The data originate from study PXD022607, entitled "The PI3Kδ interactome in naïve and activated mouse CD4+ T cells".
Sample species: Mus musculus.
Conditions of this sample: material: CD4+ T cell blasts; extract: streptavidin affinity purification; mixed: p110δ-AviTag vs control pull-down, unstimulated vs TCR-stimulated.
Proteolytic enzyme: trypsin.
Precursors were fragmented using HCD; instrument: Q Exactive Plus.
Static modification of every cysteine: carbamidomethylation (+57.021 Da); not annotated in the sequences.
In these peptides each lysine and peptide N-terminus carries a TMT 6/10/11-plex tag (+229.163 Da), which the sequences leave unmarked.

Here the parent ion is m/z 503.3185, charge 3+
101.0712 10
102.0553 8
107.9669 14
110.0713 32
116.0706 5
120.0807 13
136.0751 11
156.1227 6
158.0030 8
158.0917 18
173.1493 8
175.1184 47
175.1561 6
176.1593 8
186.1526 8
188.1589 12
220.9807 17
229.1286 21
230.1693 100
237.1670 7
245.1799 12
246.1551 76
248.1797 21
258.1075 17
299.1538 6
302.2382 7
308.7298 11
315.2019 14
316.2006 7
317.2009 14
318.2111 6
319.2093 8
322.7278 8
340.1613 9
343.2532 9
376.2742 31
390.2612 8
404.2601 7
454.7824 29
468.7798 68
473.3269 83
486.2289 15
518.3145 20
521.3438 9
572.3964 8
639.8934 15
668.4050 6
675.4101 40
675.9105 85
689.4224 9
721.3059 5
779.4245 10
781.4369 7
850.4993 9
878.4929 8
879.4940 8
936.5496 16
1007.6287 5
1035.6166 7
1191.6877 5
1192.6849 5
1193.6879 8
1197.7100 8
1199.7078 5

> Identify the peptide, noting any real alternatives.
#1 GKYEVPK - firm, 99%

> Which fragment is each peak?
ion	m/z
intact tag	230.17
y(2)	473.33
b(4)^2	468.78
y(1)	376.27
b(5)^2	518.31
b(4)	936.55
imm. Y	136.08
y(3)	572.40
imm. E	102.06
b(2)^2	322.73
y(2)^2	237.17
b(3)^2	404.26
b(5)	1035.62
a(5)	1007.63

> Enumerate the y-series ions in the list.
y1, y2 and y3.

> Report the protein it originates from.
Maternal embryonic leucine zipper kinase (Melk, Q61846), residues 224 to 230.

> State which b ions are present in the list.
b2, b3, b4 and b5.